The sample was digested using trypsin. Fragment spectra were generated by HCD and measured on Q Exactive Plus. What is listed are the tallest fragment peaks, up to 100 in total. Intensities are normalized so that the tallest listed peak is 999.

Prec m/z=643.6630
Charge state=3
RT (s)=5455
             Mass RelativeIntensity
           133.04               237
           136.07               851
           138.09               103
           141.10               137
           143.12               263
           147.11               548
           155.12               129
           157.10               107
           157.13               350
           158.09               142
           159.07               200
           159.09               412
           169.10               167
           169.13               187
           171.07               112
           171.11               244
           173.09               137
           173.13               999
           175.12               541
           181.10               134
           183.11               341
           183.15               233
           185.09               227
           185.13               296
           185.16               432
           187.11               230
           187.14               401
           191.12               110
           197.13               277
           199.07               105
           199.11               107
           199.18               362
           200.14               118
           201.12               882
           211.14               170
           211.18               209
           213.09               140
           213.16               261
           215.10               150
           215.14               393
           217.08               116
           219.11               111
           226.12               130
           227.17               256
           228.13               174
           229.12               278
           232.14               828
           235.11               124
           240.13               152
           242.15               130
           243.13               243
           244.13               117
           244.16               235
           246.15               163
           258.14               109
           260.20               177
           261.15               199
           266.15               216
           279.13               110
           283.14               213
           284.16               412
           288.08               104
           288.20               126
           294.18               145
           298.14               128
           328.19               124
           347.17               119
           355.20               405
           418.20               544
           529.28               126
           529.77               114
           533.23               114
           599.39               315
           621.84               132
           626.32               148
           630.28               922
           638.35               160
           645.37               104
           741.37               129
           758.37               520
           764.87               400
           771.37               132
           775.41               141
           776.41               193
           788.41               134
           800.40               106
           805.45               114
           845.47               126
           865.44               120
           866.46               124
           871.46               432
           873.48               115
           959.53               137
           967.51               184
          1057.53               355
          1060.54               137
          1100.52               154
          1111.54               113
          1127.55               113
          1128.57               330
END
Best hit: VTTVGDDIAWIKPDAN(+0.98)GR (very high)
Elemental formula: C84H133N23O29
Mass error: +1.7 ppm
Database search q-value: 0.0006
Measured neutral mass: 1927.967 Da
Annotation:
y1: 175.12
y2: 232.14
y3: 347.17
y4: 418.20
y5: 533.23
y6: 630.28
y7: 758.37
y8: 871.46
y9: 1057.53
y10: 1128.57
y14 2+: 764.87
b2: 201.12
y1-NH3: 158.09
y10-NH3: 1111.54
b2-H2O: 183.11
b3-H2O: 284.16
a2: 173.13
int(TVG-H2O): 240.13
int(TVG): 258.14
int(GDD): 288.08
Imm-W: 159.09